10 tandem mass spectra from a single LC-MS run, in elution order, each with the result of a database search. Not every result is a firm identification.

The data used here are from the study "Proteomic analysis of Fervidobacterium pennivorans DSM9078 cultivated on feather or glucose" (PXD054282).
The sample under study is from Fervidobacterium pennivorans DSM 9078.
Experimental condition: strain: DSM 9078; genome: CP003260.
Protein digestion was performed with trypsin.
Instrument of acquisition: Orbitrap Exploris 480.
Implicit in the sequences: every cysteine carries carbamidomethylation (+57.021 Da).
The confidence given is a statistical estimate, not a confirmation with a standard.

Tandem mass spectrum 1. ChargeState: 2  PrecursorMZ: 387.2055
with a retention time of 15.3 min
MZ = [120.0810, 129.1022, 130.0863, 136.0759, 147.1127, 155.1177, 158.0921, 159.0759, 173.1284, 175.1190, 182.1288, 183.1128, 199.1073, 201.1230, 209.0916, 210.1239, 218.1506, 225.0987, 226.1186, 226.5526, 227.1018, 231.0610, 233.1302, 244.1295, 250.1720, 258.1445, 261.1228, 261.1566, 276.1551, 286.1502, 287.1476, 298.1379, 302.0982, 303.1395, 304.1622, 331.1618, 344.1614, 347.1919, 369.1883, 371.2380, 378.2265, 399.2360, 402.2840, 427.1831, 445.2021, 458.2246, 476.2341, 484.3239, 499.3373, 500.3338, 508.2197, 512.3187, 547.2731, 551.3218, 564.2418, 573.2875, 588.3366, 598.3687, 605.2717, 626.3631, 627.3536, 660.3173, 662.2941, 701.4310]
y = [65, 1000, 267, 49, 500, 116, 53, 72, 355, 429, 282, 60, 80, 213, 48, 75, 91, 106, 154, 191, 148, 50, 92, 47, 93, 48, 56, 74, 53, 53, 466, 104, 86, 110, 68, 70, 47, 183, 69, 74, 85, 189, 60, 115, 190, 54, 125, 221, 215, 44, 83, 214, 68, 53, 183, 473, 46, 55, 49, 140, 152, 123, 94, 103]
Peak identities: {"y1": 147.1127, "y2": 276.1551, "y3": 347.1919, "y4": 476.2341, "y5": 573.2875, "y5(2+)": 287.1476, "y6": 660.3173, "b2": 201.1230, "y1-H2O": 129.1022, "y1-NH3": 130.0863, "y2-H2O": 258.1445, "y4-H2O": 458.2246, "b2-H2O": 183.1128, "a2": 173.1284, "internal PEA": 298.1379, "internal PEAE": 427.1831}
Top hit: LSPEAEK
How sure: confident, 99%
Elemental formula: C33H56N8O13
Protein: Probable 2,3-bisphosphoglycerate-independent phosphoglycerate mutase (apgM, H9UC07)
Protein positions: 194-200
Order not fixed by the main ion series: none

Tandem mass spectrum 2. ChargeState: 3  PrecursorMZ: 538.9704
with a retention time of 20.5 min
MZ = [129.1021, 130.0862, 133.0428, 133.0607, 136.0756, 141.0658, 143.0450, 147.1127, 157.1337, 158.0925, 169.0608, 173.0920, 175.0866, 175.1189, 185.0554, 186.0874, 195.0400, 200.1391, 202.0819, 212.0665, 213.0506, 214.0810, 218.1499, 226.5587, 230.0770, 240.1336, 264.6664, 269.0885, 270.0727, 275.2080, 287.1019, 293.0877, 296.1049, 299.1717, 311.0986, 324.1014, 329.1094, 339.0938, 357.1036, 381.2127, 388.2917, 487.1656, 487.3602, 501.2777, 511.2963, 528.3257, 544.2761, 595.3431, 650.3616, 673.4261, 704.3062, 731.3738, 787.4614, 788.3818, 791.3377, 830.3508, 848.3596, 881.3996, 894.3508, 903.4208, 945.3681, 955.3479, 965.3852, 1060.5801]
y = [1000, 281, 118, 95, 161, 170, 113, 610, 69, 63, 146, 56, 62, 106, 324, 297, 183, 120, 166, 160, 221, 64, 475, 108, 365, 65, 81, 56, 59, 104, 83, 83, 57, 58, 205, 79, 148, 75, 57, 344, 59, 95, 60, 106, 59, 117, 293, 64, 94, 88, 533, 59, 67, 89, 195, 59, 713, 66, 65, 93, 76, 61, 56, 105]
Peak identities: {"y1": 147.1127, "y2": 275.2080, "y3": 388.2917, "y4": 487.3602, "y6": 673.4261, "y7": 787.4614, "y9": 1060.5801, "b2": 186.0874, "b3": 299.1717, "y1-H2O": 129.1021, "y1-NH3": 130.0862, "y11-NH3(2+)": 650.3616, "b2-NH3": 169.0608, "a2": 158.0925}
Top hit: ANLQKAW[Oxidation]NGEVLKK
How sure: leaning, 75%
Also possible: none of these [doubtful, 25%]

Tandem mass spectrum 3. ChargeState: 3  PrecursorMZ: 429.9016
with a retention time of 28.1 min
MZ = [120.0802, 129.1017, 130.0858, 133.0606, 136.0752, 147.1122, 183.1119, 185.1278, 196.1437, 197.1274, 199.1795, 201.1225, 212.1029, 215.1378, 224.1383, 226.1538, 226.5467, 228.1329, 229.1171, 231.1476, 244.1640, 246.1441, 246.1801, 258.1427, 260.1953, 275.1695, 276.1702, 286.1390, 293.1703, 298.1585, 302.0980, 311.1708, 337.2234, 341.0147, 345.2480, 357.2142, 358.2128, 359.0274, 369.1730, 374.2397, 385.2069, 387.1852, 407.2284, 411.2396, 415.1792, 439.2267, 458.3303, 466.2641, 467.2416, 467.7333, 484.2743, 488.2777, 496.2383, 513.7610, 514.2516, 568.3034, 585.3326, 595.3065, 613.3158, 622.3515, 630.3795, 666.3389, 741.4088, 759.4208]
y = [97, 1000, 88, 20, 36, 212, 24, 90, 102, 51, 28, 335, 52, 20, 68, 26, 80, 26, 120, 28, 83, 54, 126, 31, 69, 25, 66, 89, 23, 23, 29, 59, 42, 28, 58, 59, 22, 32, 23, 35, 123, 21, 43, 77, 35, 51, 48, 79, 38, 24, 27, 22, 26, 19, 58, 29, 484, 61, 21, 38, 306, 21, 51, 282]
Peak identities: none
Top hit: unassigned

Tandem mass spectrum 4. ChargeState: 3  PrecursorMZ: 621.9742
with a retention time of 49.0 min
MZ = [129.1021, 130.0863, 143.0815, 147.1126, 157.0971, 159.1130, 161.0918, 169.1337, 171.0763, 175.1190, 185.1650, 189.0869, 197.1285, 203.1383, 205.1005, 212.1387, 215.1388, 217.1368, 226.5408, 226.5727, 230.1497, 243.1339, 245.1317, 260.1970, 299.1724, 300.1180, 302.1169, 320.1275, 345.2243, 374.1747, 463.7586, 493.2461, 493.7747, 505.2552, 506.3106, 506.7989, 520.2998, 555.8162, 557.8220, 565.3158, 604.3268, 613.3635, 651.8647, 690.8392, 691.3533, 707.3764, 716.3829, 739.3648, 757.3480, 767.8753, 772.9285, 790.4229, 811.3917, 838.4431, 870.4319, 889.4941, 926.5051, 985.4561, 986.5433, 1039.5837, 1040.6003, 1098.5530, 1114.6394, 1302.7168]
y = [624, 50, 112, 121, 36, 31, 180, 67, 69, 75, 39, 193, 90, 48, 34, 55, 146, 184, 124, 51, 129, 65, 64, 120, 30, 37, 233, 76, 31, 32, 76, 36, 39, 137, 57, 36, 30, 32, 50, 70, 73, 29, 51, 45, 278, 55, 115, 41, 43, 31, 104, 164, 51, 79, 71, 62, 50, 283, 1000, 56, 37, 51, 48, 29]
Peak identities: {"y1": 147.1126, "y2": 260.1970, "y12(2+)": 690.8392, "y13(2+)": 739.3648, "y14(2+)": 767.8753, "y15(2+)": 811.3917, "b2": 243.1339, "y1-H2O": 129.1021, "y1-NH3": 130.0863, "a2": 215.1388}
Top hit: EISGPSGNEDAVREYIK
How sure: fairly confident, 90%
Elemental formula: C79H126N22O30
Protein: Peptidase family protein (Ferpe_1344, H9UD28)
Protein positions: 10-26
Order not fixed by the main ion series: E1-I2, S6-Y15

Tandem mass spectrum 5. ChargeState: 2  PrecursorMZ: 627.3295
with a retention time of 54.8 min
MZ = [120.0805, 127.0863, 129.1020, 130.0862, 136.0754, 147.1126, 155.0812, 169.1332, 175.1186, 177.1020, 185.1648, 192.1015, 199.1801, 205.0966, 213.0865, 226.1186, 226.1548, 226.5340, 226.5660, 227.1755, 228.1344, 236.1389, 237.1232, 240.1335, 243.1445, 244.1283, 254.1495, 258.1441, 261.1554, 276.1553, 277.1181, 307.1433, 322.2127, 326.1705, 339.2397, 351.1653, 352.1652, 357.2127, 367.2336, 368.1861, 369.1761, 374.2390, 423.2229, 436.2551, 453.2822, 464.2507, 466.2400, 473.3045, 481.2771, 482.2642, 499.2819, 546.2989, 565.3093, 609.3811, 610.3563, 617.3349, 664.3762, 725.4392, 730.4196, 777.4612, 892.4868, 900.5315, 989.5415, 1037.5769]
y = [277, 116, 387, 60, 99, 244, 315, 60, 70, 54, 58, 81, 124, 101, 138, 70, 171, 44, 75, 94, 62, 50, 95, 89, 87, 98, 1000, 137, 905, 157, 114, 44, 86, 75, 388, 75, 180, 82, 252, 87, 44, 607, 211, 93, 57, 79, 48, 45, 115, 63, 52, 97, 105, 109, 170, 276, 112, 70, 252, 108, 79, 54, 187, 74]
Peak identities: {"y1": 175.1186, "y3": 466.2400, "y4": 565.3093, "y5": 664.3762, "y6": 777.4612, "y7": 892.4868, "y8": 989.5415, "a2": 237.1232, "Imm-Y": 136.0754}
Top hit: YTPDIVVYQR
How sure: fairly confident, 90%
Elemental formula: C58H88N14O17
Protein: ABC-type dipeptide transport system, periplasmic component (Ferpe_0409, H9UAK6)
Protein positions: 202-211
Order not fixed by the main ion series: Y1-T2, Y8-Q9

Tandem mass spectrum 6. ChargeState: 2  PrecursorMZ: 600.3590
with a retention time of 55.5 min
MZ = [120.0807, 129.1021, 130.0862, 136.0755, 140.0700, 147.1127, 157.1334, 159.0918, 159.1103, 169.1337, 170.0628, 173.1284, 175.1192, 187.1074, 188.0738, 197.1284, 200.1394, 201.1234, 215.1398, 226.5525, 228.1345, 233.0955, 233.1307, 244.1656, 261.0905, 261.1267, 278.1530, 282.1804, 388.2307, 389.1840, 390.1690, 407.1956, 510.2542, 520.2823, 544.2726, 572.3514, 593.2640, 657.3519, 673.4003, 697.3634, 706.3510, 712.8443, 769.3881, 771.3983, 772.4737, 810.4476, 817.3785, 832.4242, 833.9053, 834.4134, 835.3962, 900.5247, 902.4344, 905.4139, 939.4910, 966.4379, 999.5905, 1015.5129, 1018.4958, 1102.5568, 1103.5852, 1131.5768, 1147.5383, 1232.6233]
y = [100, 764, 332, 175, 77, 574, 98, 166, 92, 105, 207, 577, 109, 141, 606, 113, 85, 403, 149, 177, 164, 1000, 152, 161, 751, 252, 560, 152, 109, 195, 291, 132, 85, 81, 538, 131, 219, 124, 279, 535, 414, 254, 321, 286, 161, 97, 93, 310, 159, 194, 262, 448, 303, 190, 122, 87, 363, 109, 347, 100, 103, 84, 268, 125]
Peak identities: {"y1": 175.1192, "y6": 572.3514, "y7": 673.4003, "y8": 772.4737, "y10": 900.5247, "y11": 999.5905, "b2": 201.1234, "b3-H2O": 282.1804, "a2": 173.1284}
Top hit: TVVGAVTGVGLAR
How sure: confident, 99%
Elemental formula: C52H94N16O16
Protein: Phosphate transporter (Ferpe_0821, H9UBP4)
Protein positions: 350-362
Order not fixed by the main ion series: T1-V2, G4-A5, G8-A12

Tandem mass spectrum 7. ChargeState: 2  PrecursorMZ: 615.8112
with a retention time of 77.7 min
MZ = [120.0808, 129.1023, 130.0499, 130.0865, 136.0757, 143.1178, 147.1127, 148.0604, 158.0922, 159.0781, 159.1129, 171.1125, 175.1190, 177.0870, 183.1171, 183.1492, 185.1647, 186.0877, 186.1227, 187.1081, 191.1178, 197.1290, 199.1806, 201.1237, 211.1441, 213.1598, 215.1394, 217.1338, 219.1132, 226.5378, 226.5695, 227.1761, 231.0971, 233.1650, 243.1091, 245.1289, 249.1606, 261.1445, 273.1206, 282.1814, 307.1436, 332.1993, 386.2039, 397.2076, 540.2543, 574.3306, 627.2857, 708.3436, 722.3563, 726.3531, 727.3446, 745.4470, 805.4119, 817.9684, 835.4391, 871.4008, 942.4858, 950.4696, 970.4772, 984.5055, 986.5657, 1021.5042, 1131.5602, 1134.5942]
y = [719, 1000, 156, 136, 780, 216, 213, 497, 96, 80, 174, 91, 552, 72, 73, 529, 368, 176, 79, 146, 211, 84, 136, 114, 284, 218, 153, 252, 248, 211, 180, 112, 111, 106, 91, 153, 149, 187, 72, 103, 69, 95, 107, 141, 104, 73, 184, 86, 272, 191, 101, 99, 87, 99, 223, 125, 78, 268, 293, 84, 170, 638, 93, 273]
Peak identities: {"y1": 148.0604, "y2": 261.1445, "b2": 187.1081, "b7": 726.3531, "b9": 970.4772, "y1-H2O": 130.0499, "b7-H2O": 708.3436, "a2": 159.1129, "a9": 942.4858, "Imm-F": 120.0808}
Top hit: VSGPFHTPFLE
How sure: fairly confident, 85%
Also possible: none of these [doubtful, 15%]
Elemental formula: C59H83N13O16
Protein: Malonyl CoA-acyl carrier protein transacylase (Ferpe_0888, H9UBV7)
Protein positions: 188-198
Order not fixed by the main ion series: V1-S2, G3-T7, P8-F9

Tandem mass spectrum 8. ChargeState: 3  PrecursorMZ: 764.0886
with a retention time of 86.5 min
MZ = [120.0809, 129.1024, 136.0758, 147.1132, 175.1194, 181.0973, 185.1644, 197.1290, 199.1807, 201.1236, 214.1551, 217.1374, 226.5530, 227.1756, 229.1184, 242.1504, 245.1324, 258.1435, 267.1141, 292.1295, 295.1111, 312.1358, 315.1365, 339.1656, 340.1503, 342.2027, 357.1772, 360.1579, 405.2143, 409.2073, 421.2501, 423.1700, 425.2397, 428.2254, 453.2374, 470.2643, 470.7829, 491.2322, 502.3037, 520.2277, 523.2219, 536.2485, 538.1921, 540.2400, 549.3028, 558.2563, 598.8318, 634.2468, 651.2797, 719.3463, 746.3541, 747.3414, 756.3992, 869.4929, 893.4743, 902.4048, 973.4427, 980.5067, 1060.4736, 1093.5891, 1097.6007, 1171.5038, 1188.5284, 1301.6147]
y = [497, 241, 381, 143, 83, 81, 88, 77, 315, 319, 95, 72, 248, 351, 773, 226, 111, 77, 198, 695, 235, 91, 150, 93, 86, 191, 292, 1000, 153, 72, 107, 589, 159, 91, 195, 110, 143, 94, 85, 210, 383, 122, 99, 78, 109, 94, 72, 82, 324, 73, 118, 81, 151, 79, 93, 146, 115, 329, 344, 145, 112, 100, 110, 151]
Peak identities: {"y1": 147.1132, "y4": 502.3037, "y7": 893.4743, "y8": 980.5067, "y9": 1093.5891, "b6": 756.3992, "b7": 869.4929, "b9": 1097.6007, "b9(2+)": 549.3028, "b10(2+)": 598.8318, "y1-H2O": 129.1024, "y2-NH3": 258.1435, "Imm-Y": 136.0758}
Top hit: IREKNDIVEVISEYVNLQK via the M+1 peak
How sure: fairly confident, 90%
Elemental formula: C101H169N27O33
Protein: DNA primase (dnaG, H9U9R6)
Protein positions: 10-28
Order not fixed by the main ion series: I1-D6, V8-E9, E13-V15, N16-Q18

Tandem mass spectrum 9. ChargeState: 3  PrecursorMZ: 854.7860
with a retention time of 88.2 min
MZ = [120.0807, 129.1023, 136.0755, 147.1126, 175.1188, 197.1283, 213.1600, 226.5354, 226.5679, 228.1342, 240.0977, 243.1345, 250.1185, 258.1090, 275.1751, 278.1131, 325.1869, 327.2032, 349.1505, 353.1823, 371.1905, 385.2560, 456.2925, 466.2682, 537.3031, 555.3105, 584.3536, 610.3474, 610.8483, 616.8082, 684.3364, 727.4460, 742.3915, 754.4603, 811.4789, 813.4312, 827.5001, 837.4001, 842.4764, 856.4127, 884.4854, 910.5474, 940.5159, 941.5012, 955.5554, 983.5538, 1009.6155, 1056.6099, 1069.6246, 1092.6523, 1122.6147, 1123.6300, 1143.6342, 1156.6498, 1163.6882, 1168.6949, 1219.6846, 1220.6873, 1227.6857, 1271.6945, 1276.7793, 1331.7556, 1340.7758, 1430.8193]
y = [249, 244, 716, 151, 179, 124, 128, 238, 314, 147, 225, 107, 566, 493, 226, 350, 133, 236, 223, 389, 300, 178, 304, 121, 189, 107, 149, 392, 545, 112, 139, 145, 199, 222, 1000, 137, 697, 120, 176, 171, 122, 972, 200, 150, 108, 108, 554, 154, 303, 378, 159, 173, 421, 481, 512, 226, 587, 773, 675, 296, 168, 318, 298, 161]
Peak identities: {"y1": 147.1126, "y8": 827.5001, "y10": 1069.6246, "y11": 1168.6949, "y12": 1331.7556, "y13": 1430.8193, "b2": 278.1131, "b3": 349.1505, "y1-H2O": 129.1023, "a2": 250.1185, "Imm-Y": 136.0755}
Top hit: NYAQEQLGDIVYVELPAVGKEVK
How sure: fairly confident, 90%
Elemental formula: C116H184N28O37
Protein: Glycine cleavage system H protein (gcvH, H9UCW2)
Protein positions: 22-44
Order not fixed by the main ion series: N1-Y2, Q4-I10, E14-L15, P16-V22

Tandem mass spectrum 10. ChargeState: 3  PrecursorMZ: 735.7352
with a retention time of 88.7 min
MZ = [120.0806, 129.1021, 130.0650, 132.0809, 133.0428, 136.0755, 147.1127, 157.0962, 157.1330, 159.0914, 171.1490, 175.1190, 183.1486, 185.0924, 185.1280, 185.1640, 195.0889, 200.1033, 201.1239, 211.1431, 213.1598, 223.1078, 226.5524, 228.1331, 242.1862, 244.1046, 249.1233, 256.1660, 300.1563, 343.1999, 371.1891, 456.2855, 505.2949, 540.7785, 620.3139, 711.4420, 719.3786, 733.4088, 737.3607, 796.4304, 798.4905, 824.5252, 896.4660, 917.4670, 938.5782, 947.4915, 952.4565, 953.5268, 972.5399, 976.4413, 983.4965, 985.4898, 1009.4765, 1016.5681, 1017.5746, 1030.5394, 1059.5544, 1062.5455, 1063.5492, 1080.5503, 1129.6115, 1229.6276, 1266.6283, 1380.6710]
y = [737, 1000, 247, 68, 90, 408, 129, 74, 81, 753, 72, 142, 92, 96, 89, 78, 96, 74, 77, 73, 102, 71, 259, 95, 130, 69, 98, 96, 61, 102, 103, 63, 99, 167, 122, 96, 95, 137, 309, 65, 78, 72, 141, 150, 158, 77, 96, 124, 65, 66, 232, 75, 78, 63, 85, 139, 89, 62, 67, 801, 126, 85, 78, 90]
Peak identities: {"y1": 147.1127, "y4": 505.2949, "y5": 620.3139, "y6": 733.4088, "y7": 896.4660, "y8": 983.4965, "y9": 1080.5503, "y9(2+)": 540.7785, "y10": 1266.6283, "y11": 1380.6710, "b2": 242.1862, "b4": 456.2855, "b7": 711.4420, "b8": 824.5252, "y1-H2O": 129.1021, "y9-H2O": 1062.5455, "internal IAA": 256.1660, "internal DIA": 300.1563, "internal KVD": 343.1999, "Imm-Y": 136.0755, "Imm-W": 159.0914, "y9-H2O isotope": 1063.5492}
Top hit: IKVDIAALNWPSYLDAMRK via the M+1 peak
How sure: confident, 99%
Elemental formula: C101H162N26O27S
Protein: ABC-type dipeptide transport system, periplasmic component (Ferpe_2007, H9UEW1)
Protein positions: 472-490
Order not fixed by the main ion series: I1-K2, V3-D4, I5-A7, A16-R18